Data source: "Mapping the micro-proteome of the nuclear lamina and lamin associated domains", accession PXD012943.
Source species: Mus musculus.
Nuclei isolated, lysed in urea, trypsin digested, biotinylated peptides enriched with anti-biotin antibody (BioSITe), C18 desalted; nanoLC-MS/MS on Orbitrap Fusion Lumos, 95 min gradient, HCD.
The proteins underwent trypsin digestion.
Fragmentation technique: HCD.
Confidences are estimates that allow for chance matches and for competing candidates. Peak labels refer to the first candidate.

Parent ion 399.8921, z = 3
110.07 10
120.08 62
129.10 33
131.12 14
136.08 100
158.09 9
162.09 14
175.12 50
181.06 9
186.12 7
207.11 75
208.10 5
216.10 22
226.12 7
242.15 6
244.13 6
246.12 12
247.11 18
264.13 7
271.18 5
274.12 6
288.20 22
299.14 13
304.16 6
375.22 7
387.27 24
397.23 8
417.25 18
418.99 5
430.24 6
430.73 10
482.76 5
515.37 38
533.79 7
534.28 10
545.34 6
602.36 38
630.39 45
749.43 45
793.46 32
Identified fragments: 175.12 = y_1 +R, 288.20 = y_2 +L, 387.27 = y_3 +V, 515.37 = y_4 +K, 630.39 = y_5 +D, 793.46 = y_6 +Y, 397.23 = y_6 2+, 242.15 = b_2 +LQ, 158.09 = y_1-NH3, 271.18 = y_2-NH3, 533.79 = y_8-H2O 2+, 534.28 = y_8-NH3 2+, 244.13 = internal DK, 136.08 = immonium Y
Best hit: LQYYDKVLR
Confidence: 0.99
PTMs: none
Monoisotopic mass: 1196.6554 Da
Explained intensity: 44%
Bonds covered: 7 of 8
Protein: Nuclear pore complex protein Nup160 (Nup160, Q9Z0W3)
Protein positions: 926-934
Organism: Mus musculus
Probable second peptide in the scan: SFSQFGKLER (3+, m/z 400.21): 304.16 = y_2, 417.25 = y_3, 545.34 = y_4, 602.36 = y_5, 749.43 = y_6